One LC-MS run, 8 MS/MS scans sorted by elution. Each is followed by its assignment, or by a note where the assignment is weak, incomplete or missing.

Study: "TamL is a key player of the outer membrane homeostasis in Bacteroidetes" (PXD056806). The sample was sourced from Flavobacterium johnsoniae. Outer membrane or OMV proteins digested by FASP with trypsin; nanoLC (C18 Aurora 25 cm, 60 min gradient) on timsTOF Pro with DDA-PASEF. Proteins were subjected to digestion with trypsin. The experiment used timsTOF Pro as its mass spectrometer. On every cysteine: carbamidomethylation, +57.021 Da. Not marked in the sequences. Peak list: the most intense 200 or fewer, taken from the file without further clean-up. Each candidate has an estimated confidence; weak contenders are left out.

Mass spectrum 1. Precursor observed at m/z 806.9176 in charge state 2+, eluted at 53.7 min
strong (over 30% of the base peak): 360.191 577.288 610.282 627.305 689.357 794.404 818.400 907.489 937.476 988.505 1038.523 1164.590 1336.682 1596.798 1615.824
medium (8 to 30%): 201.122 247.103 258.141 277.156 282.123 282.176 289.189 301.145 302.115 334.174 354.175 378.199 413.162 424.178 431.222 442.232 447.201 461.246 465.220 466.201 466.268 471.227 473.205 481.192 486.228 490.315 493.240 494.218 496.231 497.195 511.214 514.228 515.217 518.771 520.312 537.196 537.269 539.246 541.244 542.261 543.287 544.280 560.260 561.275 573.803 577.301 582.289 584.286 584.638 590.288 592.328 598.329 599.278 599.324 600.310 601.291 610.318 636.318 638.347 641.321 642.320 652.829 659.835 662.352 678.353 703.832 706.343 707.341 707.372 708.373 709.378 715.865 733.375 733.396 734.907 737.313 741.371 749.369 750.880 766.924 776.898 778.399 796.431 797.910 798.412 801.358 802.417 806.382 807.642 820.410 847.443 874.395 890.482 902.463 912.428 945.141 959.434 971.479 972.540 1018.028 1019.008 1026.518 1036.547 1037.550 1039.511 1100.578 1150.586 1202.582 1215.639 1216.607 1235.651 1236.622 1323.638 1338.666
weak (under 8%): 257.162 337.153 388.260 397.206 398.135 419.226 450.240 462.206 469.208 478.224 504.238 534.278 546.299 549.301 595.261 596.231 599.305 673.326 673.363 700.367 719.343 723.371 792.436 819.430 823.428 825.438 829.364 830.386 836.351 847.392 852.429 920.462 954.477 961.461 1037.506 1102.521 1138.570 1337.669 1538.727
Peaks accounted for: {"388.260": "y_3 +LQK", "707.372": "y_6 +AM[Oxidation]T", "794.404": "y_7 +S", "907.489": "y_8 +L", "1036.547": "y_9 +E", "518.771": "y_9++", "1164.590": "y_10 +Q", "1235.651": "y_11 +A", "1336.682": "y_12 +T", "277.156": "b_2 +LY", "378.199": "b_3 +T", "577.301": "b_5 +AQ", "706.343": "b_6 +E", "819.430": "b_7 +L", "1338.666": "b_12", "257.162": "y_2-H2O", "258.141": "y_2-NH3", "689.357": "y_6-H2O", "890.482": "y_8-NH3", "972.540": "y_9-CH4SO", "573.803": "y_10-H2O++", "659.835": "y_12-H2O++", "741.371": "y_13-H2O++", "360.191": "b_3-H2O", "431.222": "b_4-H2O", "802.417": "b_7-NH3", "549.301": "a_5", "797.910": "p-H2O++", "798.412": "p-NH3++", "442.232": "int(AQEL)", "708.373": "y_6 isotope"}
Candidate: LYTAQELSAM[Oxidation]TLQK (very high)
Molecular formula: C70H117N17O24S
Probable second peptide in the scan: ISVNYTGFAGTSQAAK/2 at m/z 807.91, with b_2 201.122, y_3 289.189, y_7 662.352, y_10 937.476, y_11 1038.523

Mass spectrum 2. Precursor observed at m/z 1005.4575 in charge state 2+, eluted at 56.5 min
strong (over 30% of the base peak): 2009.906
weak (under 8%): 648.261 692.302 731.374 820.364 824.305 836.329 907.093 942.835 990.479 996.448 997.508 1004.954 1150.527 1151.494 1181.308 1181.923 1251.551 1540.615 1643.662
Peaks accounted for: {"692.302": "y_5", "820.364": "y_6 +Q", "990.479": "y_8 +AV", "1251.551": "y_10 +TC", "1540.615": "y_12 +CE", "996.448": "p-H2O++", "2009.906": "p"}
Candidate: IVGVTCETCAVQDCLER (high)
Molecular formula: C80H136N24O30S3

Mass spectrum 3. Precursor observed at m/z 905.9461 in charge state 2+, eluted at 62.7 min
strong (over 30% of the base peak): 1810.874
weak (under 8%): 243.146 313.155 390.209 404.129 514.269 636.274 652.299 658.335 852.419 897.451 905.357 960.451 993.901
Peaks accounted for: {"390.209": "y_3 +NTR", "652.299": "y_5 +FD", "852.419": "y_7 +SL", "658.335": "b_5", "1810.874": "p"}
Candidate: RMLQESVDSLFDNTR (low)

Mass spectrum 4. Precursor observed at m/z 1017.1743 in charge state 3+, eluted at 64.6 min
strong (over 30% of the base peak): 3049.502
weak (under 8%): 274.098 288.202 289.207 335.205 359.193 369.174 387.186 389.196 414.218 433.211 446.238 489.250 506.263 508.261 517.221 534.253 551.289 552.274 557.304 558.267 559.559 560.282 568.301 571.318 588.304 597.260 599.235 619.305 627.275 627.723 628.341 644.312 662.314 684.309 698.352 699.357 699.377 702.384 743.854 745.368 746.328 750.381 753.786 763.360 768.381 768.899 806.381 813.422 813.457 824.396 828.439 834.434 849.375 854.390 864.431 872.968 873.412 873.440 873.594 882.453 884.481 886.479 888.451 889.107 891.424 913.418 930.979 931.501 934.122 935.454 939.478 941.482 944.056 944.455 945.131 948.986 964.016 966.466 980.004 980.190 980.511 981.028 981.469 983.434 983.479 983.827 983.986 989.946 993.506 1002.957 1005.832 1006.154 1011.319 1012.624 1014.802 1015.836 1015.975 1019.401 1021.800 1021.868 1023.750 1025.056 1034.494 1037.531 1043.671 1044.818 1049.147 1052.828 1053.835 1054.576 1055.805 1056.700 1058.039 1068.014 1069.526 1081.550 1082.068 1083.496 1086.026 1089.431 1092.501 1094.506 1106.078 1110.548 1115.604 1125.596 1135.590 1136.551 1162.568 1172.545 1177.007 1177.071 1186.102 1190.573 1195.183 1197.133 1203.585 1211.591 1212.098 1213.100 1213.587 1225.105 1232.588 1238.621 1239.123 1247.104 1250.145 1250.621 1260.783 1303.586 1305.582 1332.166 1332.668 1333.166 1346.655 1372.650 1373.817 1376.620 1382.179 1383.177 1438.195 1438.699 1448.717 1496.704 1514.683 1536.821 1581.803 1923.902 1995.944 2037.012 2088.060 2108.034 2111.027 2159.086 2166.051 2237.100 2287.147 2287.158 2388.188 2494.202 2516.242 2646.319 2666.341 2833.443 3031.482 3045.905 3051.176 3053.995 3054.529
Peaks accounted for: {"288.202": "y_2 +IR", "557.304": "y_5 +PGD", "628.341": "y_6 +A", "699.377": "y_7 +A", "813.422": "y_8 +N", "941.482": "y_10 +GA", "1054.576": "y_11 +L", "1125.596": "y_12 +A", "1536.821": "y_16", "980.004": "y_20++", "2088.060": "y_21 +E", "2159.086": "y_22 +A", "2287.147": "y_23 +Q", "2388.188": "y_24 +T", "2516.242": "y_25 +Q", "1332.166": "y_26++ +F", "2833.443": "y_28 +GI", "387.186": "b_4", "534.253": "b_5 +F", "662.314": "b_6 +Q", "763.360": "b_7 +T", "891.424": "b_8 +Q", "1190.573": "b_11 +AEV", "1376.620": "b_13 +DA", "913.418": "b_17++", "1995.944": "b_19 +VA", "2166.051": "b_21 +LG", "2237.100": "b_22 +A", "1211.591": "b_24++ +NA", "1247.104": "b_25++ +A", "1438.195": "b_29++", "1037.531": "y_11-NH3", "828.439": "y_17-H2O++", "369.174": "b_4-H2O", "644.312": "b_6-H2O", "746.328": "b_7-NH3", "873.412": "b_8-H2O", "944.455": "b_9-H2O", "1372.650": "b_28-H2O++", "359.193": "a_4", "506.263": "a_5", "1162.568": "a_11", "3049.502": "p", "433.211": "int(DGIF)", "446.238": "int(GIFQ)", "1212.098": "b_24++ isotope", "1332.668": "y_26++ isotope", "1333.166": "y_26++ 2nd isotope", "1438.699": "b_29++ isotope"}
Candidate: TDGIFQTQAEVDAHPSQVALGANAAPGDIR (high)
Molecular formula: C130H205N39O46

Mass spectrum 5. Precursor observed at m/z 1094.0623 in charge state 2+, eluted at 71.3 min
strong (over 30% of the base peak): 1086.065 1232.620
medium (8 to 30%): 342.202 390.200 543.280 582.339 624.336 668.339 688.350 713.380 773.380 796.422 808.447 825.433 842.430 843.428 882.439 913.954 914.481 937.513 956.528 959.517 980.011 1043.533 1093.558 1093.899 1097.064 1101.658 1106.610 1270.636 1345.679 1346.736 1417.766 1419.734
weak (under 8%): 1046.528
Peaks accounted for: {"390.200": "y_3 +NEK", "688.350": "y_6 +NLA", "1046.528": "y_9 +EQT", "1232.620": "y_11 +SV", "1345.679": "y_12 +L", "980.011": "y_18++", "342.202": "b_3 +DLL", "842.430": "b_8", "1270.636": "b_12", "937.513": "b_9-H2O"}
Candidate: DLLEAQTALSVEQTNLANEK (high)
Molecular formula: C92H155N25O36

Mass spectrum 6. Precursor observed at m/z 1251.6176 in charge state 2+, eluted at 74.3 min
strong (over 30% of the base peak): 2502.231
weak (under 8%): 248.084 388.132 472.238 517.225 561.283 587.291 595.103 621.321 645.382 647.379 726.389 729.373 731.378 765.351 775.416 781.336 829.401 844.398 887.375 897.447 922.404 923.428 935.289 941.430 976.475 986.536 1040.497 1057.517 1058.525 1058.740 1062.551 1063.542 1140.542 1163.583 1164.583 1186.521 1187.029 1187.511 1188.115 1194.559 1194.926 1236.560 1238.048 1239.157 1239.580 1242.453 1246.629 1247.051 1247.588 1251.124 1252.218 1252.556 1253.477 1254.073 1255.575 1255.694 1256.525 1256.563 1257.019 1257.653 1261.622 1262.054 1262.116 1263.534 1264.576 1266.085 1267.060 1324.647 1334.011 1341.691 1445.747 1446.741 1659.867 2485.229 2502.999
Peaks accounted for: {"976.475": "y_9", "1261.622": "y_12 +VSV", "1445.747": "y_14 +PS", "517.225": "b_6", "729.373": "b_8 +VL", "844.398": "b_9 +D", "1057.517": "b_11 +NV", "1058.525": "y_10-NH3", "941.430": "b_10-NH3", "1040.497": "b_11-NH3", "2502.231": "p", "1446.741": "y_14 isotope"}
Candidate: GGTVSDVLDNVPSVSVDSEGNVSLR (low)

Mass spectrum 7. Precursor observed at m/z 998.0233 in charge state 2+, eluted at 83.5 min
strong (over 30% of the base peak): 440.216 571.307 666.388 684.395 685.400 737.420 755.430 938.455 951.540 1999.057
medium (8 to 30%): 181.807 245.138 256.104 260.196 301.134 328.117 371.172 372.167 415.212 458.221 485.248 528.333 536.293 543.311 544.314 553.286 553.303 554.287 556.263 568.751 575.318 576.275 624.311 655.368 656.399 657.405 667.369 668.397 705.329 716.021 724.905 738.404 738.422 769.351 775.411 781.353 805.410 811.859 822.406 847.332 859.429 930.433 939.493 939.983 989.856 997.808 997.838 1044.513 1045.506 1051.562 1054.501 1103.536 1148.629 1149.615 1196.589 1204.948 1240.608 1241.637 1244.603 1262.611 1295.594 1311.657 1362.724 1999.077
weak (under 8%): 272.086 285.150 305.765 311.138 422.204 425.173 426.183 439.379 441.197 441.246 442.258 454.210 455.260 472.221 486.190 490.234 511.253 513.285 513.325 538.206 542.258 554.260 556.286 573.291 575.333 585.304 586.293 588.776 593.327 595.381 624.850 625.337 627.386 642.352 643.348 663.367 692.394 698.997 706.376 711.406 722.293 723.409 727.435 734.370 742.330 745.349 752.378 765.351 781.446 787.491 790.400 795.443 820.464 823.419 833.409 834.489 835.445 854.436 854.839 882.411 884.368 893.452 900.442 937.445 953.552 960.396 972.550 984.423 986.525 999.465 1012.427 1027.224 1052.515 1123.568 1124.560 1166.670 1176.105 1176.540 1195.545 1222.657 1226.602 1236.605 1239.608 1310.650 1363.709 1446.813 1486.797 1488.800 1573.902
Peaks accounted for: {"1044.513": "y_9", "1240.608": "y_11 +PV", "1311.657": "y_12 +A", "458.221": "b_4", "571.307": "b_5 +I", "684.395": "b_6 +I", "755.430": "b_7 +A", "951.540": "b_9 +PV", "472.221": "y_4-NH3", "585.304": "y_5-NH3", "930.433": "y_8-NH3", "440.216": "b_4-H2O", "441.197": "b_4-NH3", "553.303": "b_5-H2O", "666.388": "b_6-H2O", "667.369": "b_6-NH3", "737.420": "b_7-H2O", "738.404": "b_7-NH3", "834.489": "b_8-H2O", "835.445": "b_8-NH3", "1488.800": "b_14-H2O", "543.311": "a_5", "656.399": "a_6", "727.435": "a_7", "372.167": "int(WNA)", "485.248": "int(IWNA)", "556.263": "int(PDETI)", "657.405": "a_6 isotope", "685.400": "b_6 isotope", "738.422": "b_7-H2O isotope"}
Candidate: ENITIIAPVPDETIWNAV (high)
Molecular formula: C91H143N21O29

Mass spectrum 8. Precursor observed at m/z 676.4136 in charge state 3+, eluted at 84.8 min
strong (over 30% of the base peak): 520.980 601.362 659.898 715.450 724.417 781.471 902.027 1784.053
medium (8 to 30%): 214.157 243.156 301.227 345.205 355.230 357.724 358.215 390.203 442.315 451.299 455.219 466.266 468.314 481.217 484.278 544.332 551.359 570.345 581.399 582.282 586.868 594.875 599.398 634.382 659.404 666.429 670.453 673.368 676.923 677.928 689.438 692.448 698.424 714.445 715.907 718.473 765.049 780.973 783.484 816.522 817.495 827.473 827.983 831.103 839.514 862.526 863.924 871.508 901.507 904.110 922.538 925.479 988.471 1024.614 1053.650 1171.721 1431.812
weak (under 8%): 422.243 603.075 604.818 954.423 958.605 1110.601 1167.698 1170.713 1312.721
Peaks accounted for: {"345.205": "y_3 +PTK", "601.362": "y_6 +GAK", "714.445": "y_7 +L", "357.724": "y_7++", "1170.713": "y_11", "355.230": "b_3 +LIQ", "468.314": "b_4 +I", "581.399": "b_5 +L"}
Candidate: LIQILEFPVLFLGAKPTK (high)
Molecular formula: C100H163N21O23